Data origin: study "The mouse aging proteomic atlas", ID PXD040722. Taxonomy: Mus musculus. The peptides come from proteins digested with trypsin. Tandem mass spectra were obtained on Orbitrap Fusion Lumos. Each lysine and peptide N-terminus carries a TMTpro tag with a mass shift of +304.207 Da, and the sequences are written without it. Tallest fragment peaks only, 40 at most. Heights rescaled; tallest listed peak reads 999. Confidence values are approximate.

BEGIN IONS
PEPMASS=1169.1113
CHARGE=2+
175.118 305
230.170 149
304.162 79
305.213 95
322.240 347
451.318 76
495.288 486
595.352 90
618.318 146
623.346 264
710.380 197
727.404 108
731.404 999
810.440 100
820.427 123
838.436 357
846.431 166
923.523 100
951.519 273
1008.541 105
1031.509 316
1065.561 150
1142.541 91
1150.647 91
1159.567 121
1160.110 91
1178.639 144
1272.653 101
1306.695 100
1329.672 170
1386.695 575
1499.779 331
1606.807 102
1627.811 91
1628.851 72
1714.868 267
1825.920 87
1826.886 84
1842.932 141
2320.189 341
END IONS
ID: W[Trp->Kynurenin]QSQLGGLQGQDLSQVER
Assignment confidence: 0.90
Elemental formula: C93[13C]7H162N28[15N]2O34; Monoisotopic mass: 2336.2045 Da; Precursor mass error: +1.5 ppm; From protein: Laminin subunit alpha-5 (Lama5, Q61001); Location: 2662-2679; Taxon: Mus musculus; Residues the ladder does not order: G10-Q11, S14-V16
Annotation: 175.118 = y1 | 304.162 = y2 | 305.213 = tag ion | 495.288 = b1 | 595.352 = a2 | 618.318 = y5 | 623.346 = b2 | 710.380 = b3 | 731.404 = y6 | 810.440 = a4 | 820.427 = b4-18 | 838.436 = b4 | 846.431 = y7 | 923.523 = a5 | 951.519 = b5 | 1008.541 = b6 | 1031.509 = y9 | 1065.561 = b7 | 1142.541 = y10-17 | 1150.647 = a8 | 1159.567 = y10 | 1160.110 = parent-18^2 | 1178.639 = b8 | 1272.653 = y11 | 1306.695 = b9 | 1329.672 = y12 | 1386.695 = y13 | 1499.779 = y14 | 1606.807 = b12 | 1714.868 = y16 | 1842.932 = y17